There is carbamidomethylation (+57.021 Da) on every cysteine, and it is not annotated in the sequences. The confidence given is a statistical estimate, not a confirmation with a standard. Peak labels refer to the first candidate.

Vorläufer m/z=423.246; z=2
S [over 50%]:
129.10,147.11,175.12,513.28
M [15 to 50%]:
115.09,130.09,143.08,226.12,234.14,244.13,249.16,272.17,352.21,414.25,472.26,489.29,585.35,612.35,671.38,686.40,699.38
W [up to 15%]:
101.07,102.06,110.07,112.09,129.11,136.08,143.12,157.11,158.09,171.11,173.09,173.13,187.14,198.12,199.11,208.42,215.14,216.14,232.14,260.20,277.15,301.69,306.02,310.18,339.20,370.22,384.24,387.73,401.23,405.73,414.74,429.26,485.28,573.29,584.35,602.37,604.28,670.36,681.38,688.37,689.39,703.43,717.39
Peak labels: 147.11 [y1 +K] | 234.14 [y2 +S] | 689.39 [y6] | 384.24 [b3 +RLN] | 513.28 [b4 +E] | 612.35 [b5 +V] | 699.38 [b6 +S] | 129.10 [y1-18] | 130.09 [y1-17] | 216.14 [y2-18] | 671.38 [y6-18] | 681.38 [b6-18] | 129.11 [a1] | 485.28 [a4] | 584.35 [a5] | 414.25 [p-18^2+] | 414.74 [p-17^2+] | 102.06 [imm(E)] | 112.09 [imm(R-17)]
Match: RLNEVSK, 95%
Mods: none; Chemical formula: C35H64N12O12; Matched intensity: 47%; Backbone bonds with an ion: 5 of 6; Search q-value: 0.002; Observed mass: 844.477 Da; Residues the ladder does not order: L2-N3

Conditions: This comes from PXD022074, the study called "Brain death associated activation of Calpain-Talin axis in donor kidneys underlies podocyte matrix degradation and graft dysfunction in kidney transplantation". This sample is of Homo sapiens origin. Sample details: run type: fraction series; material: kidney cortex biopsy, pooled; fraction: gel slice 07. The digestion used trypsin. Acquisition was done on Q Exactive HF.